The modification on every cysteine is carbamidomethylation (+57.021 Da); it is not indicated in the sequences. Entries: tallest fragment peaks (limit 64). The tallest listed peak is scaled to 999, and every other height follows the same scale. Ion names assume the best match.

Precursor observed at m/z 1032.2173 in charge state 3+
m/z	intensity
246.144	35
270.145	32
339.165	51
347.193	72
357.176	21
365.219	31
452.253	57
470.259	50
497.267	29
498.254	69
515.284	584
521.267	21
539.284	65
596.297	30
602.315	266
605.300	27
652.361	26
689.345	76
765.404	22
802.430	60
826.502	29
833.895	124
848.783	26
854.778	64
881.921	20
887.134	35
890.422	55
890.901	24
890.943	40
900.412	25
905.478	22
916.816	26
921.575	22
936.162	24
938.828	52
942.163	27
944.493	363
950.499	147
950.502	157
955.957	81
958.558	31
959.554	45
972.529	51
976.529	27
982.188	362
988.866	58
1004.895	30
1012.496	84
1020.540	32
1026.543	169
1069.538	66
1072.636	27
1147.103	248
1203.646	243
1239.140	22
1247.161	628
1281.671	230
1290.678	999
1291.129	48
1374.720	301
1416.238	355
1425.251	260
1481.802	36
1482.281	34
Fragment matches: 497.27 -> y9-H2O²⁺; 905.48 -> y17²⁺; 950.50 -> b17²⁺; 1026.54 -> precursor-NH3³⁺; 1147.10 -> y21²⁺; 1203.65 -> y22²⁺; 1239.14 -> b22²⁺; 1374.72 -> b25²⁺; 1481.80 -> y27-H2O²⁺; 1482.28 -> y27-NH3²⁺
Best hit: NTVQFVLTRPEAPFLADLAMDFASILSK, 0.25
Observed mass: 3093.630 Da

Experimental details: Protein cleavage by trypsin. Measurements were performed with Bruker Daltonics timsTOF series as the instrument.